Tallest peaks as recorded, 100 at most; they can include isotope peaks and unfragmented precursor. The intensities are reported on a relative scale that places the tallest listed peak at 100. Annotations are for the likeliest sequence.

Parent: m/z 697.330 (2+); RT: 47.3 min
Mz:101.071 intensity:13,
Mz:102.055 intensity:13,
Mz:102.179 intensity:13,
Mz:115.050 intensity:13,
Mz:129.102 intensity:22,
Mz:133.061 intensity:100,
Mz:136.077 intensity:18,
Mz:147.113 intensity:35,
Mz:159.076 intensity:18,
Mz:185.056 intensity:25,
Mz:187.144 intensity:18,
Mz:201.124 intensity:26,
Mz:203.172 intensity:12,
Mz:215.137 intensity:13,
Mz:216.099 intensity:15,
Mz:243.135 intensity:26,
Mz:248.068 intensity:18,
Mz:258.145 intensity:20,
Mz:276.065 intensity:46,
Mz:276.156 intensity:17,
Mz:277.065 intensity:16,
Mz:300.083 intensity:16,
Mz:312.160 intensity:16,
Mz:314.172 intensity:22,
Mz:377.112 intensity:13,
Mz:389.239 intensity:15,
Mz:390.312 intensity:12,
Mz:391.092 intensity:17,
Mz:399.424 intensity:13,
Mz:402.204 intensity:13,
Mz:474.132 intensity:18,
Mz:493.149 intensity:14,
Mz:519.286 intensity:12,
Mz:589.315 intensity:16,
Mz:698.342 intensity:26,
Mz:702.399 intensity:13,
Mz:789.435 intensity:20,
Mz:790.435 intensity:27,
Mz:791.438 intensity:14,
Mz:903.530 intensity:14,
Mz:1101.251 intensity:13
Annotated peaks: 147.11 -> y1, 276.16 -> y2, 389.24 -> y3, 589.32 -> y5, 702.40 -> y6, 789.44 -> y7, 276.07 -> b2, 391.09 -> b3, 129.10 -> y1-H2O, 258.15 -> y2-H2O, 474.13 -> b4-H2O, 248.07 -> a2, 314.17 -> int LAE, 377.11 -> int C[Carbamidomethyl]DT, 102.06 -> immonium E
Leading candidate: DC[Carbamidomethyl]DTLSLAEIEK (99%)
Modified residues: carbamidomethylation on C2; Molecular formula: C57H96N14O24S; Matched intensity: 37%; Backbone bonds with an ion: 8 of 11; Observed mass: 1392.645 Da

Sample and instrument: Species in the dataset: Vibrio anguillarum and Elsinorevirus NO16. The digestion used trypsin. Note that the data were acquired on Orbitrap Exploris 240 with HCD fragmentation.